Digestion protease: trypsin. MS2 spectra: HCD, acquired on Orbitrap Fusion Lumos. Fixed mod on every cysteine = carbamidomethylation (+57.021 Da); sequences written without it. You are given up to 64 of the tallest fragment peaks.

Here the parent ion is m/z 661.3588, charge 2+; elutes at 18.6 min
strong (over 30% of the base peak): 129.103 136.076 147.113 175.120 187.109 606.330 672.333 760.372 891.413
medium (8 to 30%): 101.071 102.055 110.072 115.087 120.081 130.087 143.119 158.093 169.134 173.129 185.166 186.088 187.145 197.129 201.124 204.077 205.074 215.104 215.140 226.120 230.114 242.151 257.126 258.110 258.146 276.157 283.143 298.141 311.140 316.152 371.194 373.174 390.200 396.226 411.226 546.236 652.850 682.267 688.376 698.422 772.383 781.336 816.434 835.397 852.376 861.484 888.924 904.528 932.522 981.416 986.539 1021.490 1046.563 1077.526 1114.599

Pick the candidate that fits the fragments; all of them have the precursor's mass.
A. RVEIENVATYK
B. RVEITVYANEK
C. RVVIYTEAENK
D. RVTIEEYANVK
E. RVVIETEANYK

The peptide is RVEITVYANEK (B).

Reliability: very high
Fragment assignments:
| m/z | ion |
|---|---|
| 102.055 | immonium E |
| 129.103 | y1-H2O |
| 130.087 | y1-NH3 |
| 136.076 | immonium Y |
| 147.113 | y1 |
| 258.146 | y2-H2O |
| 276.157 | y2 |
| 373.174 | y3-NH3 |
| 390.200 | y3 |
| 652.850 | prec-NH3^2+ |
| 698.422 | b6 |
| 861.484 | b7 |
| 904.528 | a8 |
| 932.522 | b8 |
| 1046.563 | b9 |